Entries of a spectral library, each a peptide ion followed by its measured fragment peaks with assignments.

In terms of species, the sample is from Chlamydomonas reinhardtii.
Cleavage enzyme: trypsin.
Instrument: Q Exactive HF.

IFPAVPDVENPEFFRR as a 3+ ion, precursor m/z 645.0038
120.081	5	immonium F
141.102	2	int(PA-CO)
169.097	8	int(PA)
175.119	2	y1
217.155	2	?
233.165	5	a2
261.160	2	b2
268.165	3	int(PAV)
272.086	3	?
318.146	2	?
330.113	4	?
387.132	8	?
401.115	1	?
419.122	4	?
426.233	3	y6^2
430.172	2	?
441.202	2	?
451.186	2	?
458.170	14	?
469.238	3	?
476.181	3	?
483.248	2	y7^2
483.753	3	y7^2 13C
661.306	3	?
686.415	15	?
757.455	21	?
807.289	6	?
825.310	6	?
834.423	12	y6-NH3
851.463	4	y6
870.542	8	?
895.785	4	?
900.470	6	?
1193.604	38	y9
1308.627	8	b12
1388.658	10	y11-NH3
1405.684	100	y11
1504.754	15	y12
1575.787	17	y13
1672.835	39	y14
Confidence in the match: 99%

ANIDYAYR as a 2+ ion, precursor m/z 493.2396
129.102	8	?
136.075	6	immonium Y
157.133	3	?
169.061	5	b2-NH3
175.119	13	y1
186.087	12	b2
201.123	11	?
229.118	13	?
321.154	8	y2-NH3
338.181	3	y2
392.191	5	y3-NH3
409.218	12	y3
486.263	5	?
507.291	9	?
526.260	3	?
543.288	28	?
555.259	6	y4-NH3
572.282	92	y4
587.346	9	?
601.288	4	?
610.307	4	?
632.331	3	?
644.335	55	?
670.289	4	y5-NH3
687.307	100	y5
697.286	3	?
700.359	4	?
702.379	20	?
757.420	56	?
761.380	5	?
800.392	56	y6
810.372	5	?
813.420	7	?
815.451	5	?
870.466	6	?
876.400	9	?
886.452	20	?
897.414	4	y7-NH3
977.452	22	?
983.600	5	?
Confidence in the match: 99%